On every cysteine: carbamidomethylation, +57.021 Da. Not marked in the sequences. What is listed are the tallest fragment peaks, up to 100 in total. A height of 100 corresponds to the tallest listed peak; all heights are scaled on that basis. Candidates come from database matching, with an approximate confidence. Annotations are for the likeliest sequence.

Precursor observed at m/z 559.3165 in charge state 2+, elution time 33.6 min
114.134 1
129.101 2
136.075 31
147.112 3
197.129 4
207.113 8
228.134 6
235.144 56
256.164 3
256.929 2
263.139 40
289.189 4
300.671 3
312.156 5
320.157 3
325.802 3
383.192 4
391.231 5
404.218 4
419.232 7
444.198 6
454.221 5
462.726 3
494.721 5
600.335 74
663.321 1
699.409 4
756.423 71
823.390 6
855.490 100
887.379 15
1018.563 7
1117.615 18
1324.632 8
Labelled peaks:
  147.112 y1 +K
  289.189 y3 +AA
  404.218 y4 +D
  600.335 y6 +PV
  300.671 y6++
  699.409 y7 +V
  756.423 y8 +G
  855.490 y9 +V
  1018.563 y10 +Y
  263.139 b2 +VY
  419.232 b4 +VG
  129.101 y1-H2O
  235.144 a2
  391.231 a4
  197.129 VP internal
  256.164 VGV internal
  312.156 PVD internal
  383.192 PVDA internal
  136.075 imm. Y
Sequence: VYVGVPVDAAK [very high]
Theoretical neutral mass: 1116.6179 Da
Error: +0.5 ppm
Explained intensity: 82%
Bonds covered: 8 of 10
From protein: Filamin-A (cher, Q9VEN1)
Species: Drosophila melanogaster
Neutral mass: 1116.618 Da

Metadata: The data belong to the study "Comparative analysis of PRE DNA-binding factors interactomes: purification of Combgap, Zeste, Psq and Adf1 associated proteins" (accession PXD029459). The sample derives from Drosophila melanogaster. The sample: strain: S2 cells; material: nuclear extract; extract: immunoprecipitation eluate. Proteins were proteolysed with trypsin. The instrument was Orbitrap Fusion Lumos.